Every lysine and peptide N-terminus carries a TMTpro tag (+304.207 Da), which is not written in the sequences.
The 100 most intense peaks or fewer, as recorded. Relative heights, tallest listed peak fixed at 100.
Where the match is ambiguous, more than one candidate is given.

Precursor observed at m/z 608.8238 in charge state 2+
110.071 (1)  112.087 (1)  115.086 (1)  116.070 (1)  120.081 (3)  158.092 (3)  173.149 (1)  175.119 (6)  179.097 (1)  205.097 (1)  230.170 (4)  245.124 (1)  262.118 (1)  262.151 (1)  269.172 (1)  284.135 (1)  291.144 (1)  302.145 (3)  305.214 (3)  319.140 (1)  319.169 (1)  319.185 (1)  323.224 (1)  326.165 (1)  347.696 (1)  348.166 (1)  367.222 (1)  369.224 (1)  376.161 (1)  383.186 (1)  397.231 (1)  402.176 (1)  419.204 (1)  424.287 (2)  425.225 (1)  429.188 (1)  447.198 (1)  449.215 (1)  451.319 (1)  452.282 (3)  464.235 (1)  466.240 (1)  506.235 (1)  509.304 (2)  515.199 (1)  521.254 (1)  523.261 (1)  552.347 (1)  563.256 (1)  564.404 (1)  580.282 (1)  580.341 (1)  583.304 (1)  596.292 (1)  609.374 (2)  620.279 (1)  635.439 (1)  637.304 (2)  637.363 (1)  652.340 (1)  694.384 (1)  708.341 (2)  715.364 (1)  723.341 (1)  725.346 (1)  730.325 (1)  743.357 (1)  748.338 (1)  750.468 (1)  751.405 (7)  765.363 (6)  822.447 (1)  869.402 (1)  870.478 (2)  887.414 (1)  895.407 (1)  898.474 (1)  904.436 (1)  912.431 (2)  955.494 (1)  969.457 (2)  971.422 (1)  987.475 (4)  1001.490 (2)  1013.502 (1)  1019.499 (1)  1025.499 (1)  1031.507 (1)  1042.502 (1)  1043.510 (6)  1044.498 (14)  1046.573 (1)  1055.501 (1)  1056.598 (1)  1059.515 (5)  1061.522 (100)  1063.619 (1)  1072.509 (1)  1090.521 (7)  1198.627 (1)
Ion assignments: 112.087 R-NH3 immonium | 120.081 F immonium | 158.092 y1-NH3 | 175.119 y1 | 245.124 y2-NH3 | 262.118 internal GGF | 262.151 y2 | 302.145 y3-NH3 | 305.214 intact tag | 319.140 internal GGGF | 319.169 y3 | 383.186 y9^2 | 424.287 a1 | 449.215 y4-NH3 | 452.282 b1 | 466.240 y4 | 506.235 y5-NH3 | 509.304 b2 | 523.261 y5 | 552.347 a3 | 563.256 y6-NH3 | 580.282 y6 | 580.341 b3 | 620.279 y7-NH3 | 637.304 y7 | 637.363 b4 | 694.384 b5 | 708.341 y8 | 748.338 y9-NH3 | 751.405 b6 | 765.363 y9 | 870.478 a7 | 898.474 b7 | 955.494 b8
Candidates, best first:
- FGAGGGFGSR | 99%
Modified residues: only the fixed ones; Formula: C48[13C]7H82N14[15N]2O15; Monoisotopic mass: 1215.6321 Da; Precursor error: +0.8 ppm; Bond coverage: 9 of 9; Protein: Keratin, type II cytoskeletal 1 (KRT1, P04264); Location: 56-65; Precursor neutral mass: 1215.633 Da; Residues whose order the peaks leave open: none

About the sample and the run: Sample from Mus musculus. Experimental condition: strain: C57BL/6J; genotype: wild type; mixed in run: ages 6, 15, 24 and 30 months. The digest was prepared with trypsin. The data come from Orbitrap Fusion Lumos.